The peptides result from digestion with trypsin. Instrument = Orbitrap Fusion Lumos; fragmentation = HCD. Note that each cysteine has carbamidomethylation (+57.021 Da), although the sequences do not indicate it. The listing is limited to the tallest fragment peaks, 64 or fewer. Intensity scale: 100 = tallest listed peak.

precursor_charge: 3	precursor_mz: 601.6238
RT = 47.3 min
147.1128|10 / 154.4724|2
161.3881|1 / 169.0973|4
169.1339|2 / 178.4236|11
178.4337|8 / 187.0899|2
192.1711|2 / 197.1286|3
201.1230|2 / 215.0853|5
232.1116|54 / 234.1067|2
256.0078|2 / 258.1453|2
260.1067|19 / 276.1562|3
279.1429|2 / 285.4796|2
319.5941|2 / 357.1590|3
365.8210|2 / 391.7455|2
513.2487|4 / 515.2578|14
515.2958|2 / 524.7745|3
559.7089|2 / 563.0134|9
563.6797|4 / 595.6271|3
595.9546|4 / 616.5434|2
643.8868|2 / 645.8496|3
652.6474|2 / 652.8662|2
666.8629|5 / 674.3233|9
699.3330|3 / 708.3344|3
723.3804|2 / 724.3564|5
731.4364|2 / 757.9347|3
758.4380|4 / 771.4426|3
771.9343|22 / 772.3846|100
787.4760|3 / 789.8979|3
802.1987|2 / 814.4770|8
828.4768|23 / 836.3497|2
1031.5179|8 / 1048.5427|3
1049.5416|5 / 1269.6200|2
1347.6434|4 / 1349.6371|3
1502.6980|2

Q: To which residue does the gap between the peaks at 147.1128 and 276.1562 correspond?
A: The two peaks differ by 129.0434; this matches glutamate (E), residue mass 129.0426.

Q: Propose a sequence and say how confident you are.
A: CVPVCGVPREPFEEK
Posterior probability: 99%
Close rivals: none found

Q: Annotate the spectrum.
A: y1 (147.1128), int(VP-CO) (169.1339), int(VP) (197.1286), a2 (232.1116), y2-H2O (258.1453), b2 (260.1067), y2 (276.1562), b3 (357.1590), int(PVCGV) (513.2487), y13+++ (515.2578), parent-H2O+++ (595.6271), parent-NH3+++ (595.9546), y11++ (674.3233), y13++ (772.3846), y8 (1031.5179), y11 (1347.6434)